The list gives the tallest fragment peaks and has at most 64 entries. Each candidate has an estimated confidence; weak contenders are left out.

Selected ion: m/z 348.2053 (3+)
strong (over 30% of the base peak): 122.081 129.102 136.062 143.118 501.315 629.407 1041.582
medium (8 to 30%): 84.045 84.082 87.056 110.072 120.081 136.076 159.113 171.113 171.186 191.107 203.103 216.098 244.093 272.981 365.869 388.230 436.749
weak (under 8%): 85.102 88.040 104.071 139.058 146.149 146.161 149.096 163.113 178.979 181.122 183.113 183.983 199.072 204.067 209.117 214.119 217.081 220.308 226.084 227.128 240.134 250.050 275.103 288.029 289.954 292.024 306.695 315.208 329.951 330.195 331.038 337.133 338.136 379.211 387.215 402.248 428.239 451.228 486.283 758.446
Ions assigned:
- 388.23: y3 +NRV
- 501.32: y4 +I
- 629.41: y5 +K
- 315.21: y5^2+
- 758.45: y6 +E
- 436.75: y7^2+ +N
- 486.28: y8^2+ +V
- 171.11: b2 +AV
- 306.70: y5-NH3^2+
- 428.24: y7-NH3^2+
- 143.12: a2
- 84.05: imm E-H2O
- 84.08: imm K-NH3
- 87.06: imm N
Ranked matches:
1. AVNEKINRV (0.99)
Modifications: none
Matched intensity: 40%
Backbone bonds with an ion: 6 of 8
Species: Homo sapiens
Residues whose order the peaks leave open: N7-V9

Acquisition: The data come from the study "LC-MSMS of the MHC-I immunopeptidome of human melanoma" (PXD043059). Sample origin: Homo sapiens. Recorded for this sample: extract: MHC class I immunoprecipitated peptides. The samples were not digested with a protease. The mass spectrometer was orbitrap.